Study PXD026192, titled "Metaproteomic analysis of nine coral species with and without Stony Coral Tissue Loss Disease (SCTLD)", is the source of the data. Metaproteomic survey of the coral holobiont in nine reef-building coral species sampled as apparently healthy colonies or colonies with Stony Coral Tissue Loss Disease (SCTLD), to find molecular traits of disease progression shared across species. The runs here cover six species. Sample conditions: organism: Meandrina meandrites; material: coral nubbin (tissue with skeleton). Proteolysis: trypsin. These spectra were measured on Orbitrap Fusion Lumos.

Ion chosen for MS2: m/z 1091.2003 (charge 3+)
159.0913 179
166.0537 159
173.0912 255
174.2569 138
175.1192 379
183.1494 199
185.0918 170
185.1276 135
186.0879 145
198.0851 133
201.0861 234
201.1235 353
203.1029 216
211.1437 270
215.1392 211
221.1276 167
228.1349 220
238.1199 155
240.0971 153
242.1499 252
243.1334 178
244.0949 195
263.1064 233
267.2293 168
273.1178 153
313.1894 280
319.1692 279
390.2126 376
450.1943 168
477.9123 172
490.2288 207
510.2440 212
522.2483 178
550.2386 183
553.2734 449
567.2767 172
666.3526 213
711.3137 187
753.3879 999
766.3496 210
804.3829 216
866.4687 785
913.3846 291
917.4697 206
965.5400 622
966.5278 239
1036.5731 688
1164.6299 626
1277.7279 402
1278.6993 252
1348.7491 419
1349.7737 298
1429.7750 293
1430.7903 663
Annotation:
175.1192 → y1
185.0918 → b2-CH4SO
185.1276 → internal AI
201.1235 → internal LS
242.1499 → internal QI
319.1692 → y3
390.2126 → y4
450.1943 → internal TFNS
490.2288 → b4
553.2734 → y5
666.3526 → y6
753.3879 → y7
866.4687 → y8
913.3846 → b7
965.5400 → y9
1036.5731 → y10
1164.6299 → y11
1277.7279 → y12
1348.7491 → y13
1430.7903 → y14-NH3
Top candidate: M[Oxidation]TQIM[Oxidation]FETFNSPAMYVAIQAVLSLYASGR
Confidence in the match: fair
Also possible: M[Oxidation]TQIMFETFNSPAM[Oxidation]YVAIQAVLSLYASGR (speculative)
The peaks do not settle the modification site.
Precursor neutral mass: 3270.579 Da